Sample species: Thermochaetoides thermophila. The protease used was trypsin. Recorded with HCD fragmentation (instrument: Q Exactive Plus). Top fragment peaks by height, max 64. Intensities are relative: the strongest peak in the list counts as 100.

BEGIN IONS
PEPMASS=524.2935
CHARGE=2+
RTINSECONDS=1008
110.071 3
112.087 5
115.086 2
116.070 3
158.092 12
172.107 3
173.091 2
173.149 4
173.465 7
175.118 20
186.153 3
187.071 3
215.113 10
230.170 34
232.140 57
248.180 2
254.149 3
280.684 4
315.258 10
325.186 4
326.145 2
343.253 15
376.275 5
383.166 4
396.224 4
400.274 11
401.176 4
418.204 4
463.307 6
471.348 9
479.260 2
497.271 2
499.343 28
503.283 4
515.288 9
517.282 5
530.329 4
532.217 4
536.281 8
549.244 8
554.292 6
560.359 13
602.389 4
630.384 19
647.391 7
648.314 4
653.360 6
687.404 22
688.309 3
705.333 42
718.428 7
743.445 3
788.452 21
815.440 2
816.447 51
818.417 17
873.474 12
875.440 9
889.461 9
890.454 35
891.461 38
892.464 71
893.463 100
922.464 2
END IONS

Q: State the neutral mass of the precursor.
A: The expression (m/z − 1.00728) × 2 evaluates to 1046.572 Da.

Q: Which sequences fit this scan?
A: [+229.1629]-LGVMGEGR
How sure: 0.99

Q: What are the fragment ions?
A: 112.087 imm. R-NH3 | 158.092 y1-NH3 | 175.118 y1 | 187.071 internal GE | 215.113 y2-NH3 | 230.170 cleaved tag | 232.140 y2 | 315.258 a1 | 343.253 b1 | 400.274 b2 | 401.176 y4-NH3 | 418.204 y4 | 471.348 a3 | 499.343 b3 | 515.288 p-H2O++ | 532.217 y5-NH3 | 549.244 y5 | 602.389 a4 | 630.384 b4 | 648.314 y6 | 687.404 b5 | 688.309 y7-NH3 | 705.333 y7 | 788.452 a6 | 816.447 b6 | 873.474 b7